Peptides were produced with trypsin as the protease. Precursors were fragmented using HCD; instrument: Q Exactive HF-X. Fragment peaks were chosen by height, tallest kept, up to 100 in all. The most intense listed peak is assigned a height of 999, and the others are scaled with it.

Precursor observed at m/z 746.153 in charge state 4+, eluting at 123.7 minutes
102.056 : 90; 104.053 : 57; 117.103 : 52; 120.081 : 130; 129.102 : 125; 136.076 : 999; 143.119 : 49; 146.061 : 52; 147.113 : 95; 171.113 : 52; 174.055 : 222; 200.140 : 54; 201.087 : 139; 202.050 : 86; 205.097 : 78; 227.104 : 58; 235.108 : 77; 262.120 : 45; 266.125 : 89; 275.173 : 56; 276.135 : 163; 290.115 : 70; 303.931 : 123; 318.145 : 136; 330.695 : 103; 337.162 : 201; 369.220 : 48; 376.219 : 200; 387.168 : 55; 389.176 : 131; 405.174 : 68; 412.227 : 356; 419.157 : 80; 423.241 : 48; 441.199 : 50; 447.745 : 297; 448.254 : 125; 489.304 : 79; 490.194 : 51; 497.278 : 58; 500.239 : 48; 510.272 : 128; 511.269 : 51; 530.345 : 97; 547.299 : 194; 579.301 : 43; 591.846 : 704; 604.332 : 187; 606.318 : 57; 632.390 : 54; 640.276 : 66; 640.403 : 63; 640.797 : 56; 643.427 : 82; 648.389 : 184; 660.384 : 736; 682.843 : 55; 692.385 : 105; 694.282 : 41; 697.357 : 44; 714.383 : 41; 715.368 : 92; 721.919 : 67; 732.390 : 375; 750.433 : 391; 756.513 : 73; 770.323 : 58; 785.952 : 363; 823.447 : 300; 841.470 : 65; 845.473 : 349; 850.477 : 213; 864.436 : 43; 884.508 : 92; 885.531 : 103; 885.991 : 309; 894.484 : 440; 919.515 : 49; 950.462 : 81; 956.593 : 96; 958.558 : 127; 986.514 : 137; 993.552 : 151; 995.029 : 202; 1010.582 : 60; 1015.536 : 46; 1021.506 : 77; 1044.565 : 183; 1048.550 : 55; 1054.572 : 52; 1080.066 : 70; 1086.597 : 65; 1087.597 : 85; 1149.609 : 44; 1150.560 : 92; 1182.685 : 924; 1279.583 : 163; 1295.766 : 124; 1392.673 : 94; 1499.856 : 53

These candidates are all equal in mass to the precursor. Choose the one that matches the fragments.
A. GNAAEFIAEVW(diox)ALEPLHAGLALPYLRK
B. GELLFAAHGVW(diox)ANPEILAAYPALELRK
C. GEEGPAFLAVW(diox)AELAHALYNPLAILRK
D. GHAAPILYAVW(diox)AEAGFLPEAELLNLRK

D

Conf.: 90%
Peak annotations: y1 (147.113), y4 (530.345), y5 (643.427), y6 (756.513), y8 (956.593), y10 (1182.685), y10^2 (591.846), y11 (1295.766), y11^2 (648.389), y12^2 (721.919), y13 (1499.856), y13^2 (750.433), y14^2 (785.952), y15^2 (850.477), y16^2 (885.991), y17^2 (995.029), y18^2 (1044.565), b3 (266.125), b4 (337.162), b6 (547.299), b7 (660.384), b7^2 (330.695), b8 (823.447), b8^2 (412.227), b9 (894.484), b9^2 (447.745), b10 (993.552), b10^2 (497.278), b11^2 (606.318), y1-18 (129.102), y3-17^2 (200.140), y15-18^2 (841.470), y17-17^2 (986.514), a7 (632.390), internal-AV-28 (143.119), internal-AV (171.113), internal-AE (201.087), internal-GF (205.097), internal-PE (227.104), internal-YA (235.108), internal-W(diox)A-28 (262.120), internal-AGF (276.135), internal-W(diox)A (290.115), internal-VW(diox) (318.145), internal-EAGF (405.174), internal-W(diox)AE (419.157), internal-W(diox)AEA (490.194), imm(E) (102.056), imm(F) (120.081), imm(Y) (136.076)